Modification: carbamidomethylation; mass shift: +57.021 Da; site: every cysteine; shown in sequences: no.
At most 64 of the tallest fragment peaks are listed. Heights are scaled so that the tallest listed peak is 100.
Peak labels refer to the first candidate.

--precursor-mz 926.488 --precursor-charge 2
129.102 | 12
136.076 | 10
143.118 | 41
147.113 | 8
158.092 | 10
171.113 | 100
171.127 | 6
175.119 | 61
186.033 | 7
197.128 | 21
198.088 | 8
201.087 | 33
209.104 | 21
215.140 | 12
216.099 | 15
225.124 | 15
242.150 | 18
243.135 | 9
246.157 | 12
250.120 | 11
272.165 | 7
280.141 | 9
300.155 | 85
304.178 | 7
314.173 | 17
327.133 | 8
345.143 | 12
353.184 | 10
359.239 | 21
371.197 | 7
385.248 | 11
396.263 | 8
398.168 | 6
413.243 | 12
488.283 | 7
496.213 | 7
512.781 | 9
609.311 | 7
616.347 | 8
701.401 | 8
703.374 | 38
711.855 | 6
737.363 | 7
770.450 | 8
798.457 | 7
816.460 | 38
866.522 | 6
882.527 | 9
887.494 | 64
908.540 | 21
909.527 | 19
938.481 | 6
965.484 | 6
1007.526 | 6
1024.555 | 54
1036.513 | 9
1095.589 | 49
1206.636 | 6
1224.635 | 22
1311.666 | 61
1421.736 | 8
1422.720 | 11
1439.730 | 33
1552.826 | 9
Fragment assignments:
- 175.119: y1 +R
- 246.157: y2 +A
- 359.239: y3 +L
- 488.283: y4 +E
- 616.347: y5 +Q
- 703.374: y6 +S
- 816.460: y7 +L
- 887.494: y8 +A
- 1024.555: y9 +H
- 512.781: y9²⁺
- 1095.589: y10 +A
- 1224.635: y11 +E
- 1311.666: y12 +S
- 1439.730: y13 +Q
- 1552.826: y14 +L
- 171.113: b2 +VA
- 300.155: b3 +E
- 413.243: b4 +L
- 1036.513: b10
- 158.092: y1-NH3
- 798.457: y7-H2O
- 1007.526: y9-NH3
- 1206.636: y11-H2O
- 711.855: y13-NH3²⁺
- 143.118: a2
- 272.165: a3
- 385.248: a4
- 198.088: int(QS-H2O)
- 201.087: int(AE)
- 209.104: int(AH)
- 215.140: int(EL-CO)
- 216.099: int(QS)
- 225.124: int(EL-H2O)
- 242.150: int(LQ)
- 243.135: int(EL)
- 280.141: int(AHA)
- 314.173: int(AEL)
- 327.133: int(QSE-H2O)
- 345.143: int(QSE)
Best candidate: VAELQSEAHALSQELAR (near certain, 99%)
PTMs: none
Calculated mass: 1850.9486 Da
Intensity explained: 80%
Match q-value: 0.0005
Protein: Uncharacterized protein (CHLRE_09g389150v5, A0A2K3DDM6)
Organism: Chlamydomonas reinhardtii

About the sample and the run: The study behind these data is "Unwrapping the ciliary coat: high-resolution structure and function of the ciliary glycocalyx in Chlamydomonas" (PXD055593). Derived from Chlamydomonas reinhardtii. Sample conditions: strain: M32; genotype: wild type; material: isolated cilia. The protein sample was treated with trypsin for digestion. The instrument in this experiment was Q Exactive HF; ions were fragmented by HCD.